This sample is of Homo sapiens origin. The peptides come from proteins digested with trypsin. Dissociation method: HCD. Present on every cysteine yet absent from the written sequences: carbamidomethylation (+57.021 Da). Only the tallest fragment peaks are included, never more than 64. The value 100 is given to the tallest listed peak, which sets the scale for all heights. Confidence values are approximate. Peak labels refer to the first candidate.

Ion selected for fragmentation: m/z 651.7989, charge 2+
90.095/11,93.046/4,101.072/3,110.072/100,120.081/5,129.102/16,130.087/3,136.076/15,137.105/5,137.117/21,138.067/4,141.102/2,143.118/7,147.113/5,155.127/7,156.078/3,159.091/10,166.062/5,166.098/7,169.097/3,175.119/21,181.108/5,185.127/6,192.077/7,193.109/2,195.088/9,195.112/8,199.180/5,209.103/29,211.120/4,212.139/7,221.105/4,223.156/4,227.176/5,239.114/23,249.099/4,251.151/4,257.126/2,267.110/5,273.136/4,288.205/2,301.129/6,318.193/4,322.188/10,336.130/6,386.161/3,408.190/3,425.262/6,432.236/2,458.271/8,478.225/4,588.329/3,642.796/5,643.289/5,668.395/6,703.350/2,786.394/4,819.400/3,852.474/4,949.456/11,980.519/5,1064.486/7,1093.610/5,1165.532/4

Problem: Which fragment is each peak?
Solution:
- 175.12: y1
- 288.21: y2
- 425.26: y3
- 786.39: y6
- 949.46: y7
- 1064.49: y8
- 1165.53: y9
- 239.11: b2
- 221.11: b2-H2O
- 336.13: b3-H2O
- 211.12: a2
- 642.80: parent-H2O(2+)
- 643.29: parent-NH3(2+)
- 223.16: internal-HI-CO
- 249.10: internal-EH-H2O
- 251.15: internal-HI
- 267.11: internal-EH
- 110.07: imm(H)
- 136.08: imm(Y)

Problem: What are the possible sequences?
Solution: HTN(+0.98)YTMEHIR
Probability correct: 99%

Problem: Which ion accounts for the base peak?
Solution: That peak, m/z 110.072, is imm(H): the immonium ion of histidine.

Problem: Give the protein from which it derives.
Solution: Alpha-actinin-1 (ACTN1, P12814), residues 705 to 714 (not unique: other genes encoding it, 2).

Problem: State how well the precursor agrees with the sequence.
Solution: Error in ppm: +0.7 (calculated m/z 651.7984).